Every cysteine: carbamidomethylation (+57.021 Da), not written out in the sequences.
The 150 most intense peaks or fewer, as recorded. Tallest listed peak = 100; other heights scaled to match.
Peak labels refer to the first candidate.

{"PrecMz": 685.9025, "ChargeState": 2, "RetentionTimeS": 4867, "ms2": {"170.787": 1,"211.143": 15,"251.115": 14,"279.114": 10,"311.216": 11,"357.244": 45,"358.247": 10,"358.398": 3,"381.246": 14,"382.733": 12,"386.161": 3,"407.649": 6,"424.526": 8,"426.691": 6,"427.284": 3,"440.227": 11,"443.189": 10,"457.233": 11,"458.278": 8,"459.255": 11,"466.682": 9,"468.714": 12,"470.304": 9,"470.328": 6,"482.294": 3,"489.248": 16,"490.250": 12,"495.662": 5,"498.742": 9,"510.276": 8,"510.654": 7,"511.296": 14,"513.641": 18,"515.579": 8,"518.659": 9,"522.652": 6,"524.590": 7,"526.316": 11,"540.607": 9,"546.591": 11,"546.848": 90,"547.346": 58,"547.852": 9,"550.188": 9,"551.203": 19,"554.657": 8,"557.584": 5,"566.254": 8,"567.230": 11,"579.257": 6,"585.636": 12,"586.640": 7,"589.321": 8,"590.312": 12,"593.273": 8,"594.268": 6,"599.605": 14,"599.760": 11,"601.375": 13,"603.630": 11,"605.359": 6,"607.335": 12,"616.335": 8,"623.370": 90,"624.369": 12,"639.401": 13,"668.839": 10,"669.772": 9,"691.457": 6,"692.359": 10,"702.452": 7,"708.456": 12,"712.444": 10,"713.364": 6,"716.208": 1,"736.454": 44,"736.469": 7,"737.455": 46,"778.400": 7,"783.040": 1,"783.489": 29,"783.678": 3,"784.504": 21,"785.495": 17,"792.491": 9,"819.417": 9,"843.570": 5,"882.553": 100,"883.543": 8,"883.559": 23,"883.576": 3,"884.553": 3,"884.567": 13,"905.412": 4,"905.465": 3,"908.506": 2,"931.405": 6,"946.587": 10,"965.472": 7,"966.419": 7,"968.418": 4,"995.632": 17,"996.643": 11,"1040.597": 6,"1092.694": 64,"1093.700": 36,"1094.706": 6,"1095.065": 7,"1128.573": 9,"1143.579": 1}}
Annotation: 357.244 = y3 | 470.328 = y4 | 712.444 = y6 | 783.489 = y7 | 882.553 = y8 | 995.632 = y9 | 1092.694 = y10 | 546.848 = y10 2+ | 279.114 = b2 | 489.248 = b4 | 251.115 = a2 | 381.246 = int. PIVA | 623.370 = int. PIVAEL | 358.247 = y3 isotope | 547.346 = y10 2+ isotope | 547.852 = y10 2+ 2nd isotope | 624.369 = int. PIVAEL isotope | 883.559 = y8 isotope | 884.567 = y8 2nd isotope | 996.643 = y9 isotope | 1093.700 = y10 isotope | 1094.706 = y10 2nd isotope
Top hit: FMPIVAELIPLK
Reliability: confident
Not ruled out: none found
Modifications: none; Bond coverage: 7 of 11; Measured neutral mass: 1369.790 Da

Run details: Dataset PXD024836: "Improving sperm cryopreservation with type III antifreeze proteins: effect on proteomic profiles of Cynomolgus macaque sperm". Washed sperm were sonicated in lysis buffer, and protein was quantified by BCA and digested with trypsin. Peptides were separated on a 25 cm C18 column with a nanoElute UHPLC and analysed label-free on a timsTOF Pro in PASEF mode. Conditions of this sample: organism: Macaca fascicularis; material: sperm. Proteins were digested with trypsin. The instrument in this experiment was timsTOF Pro.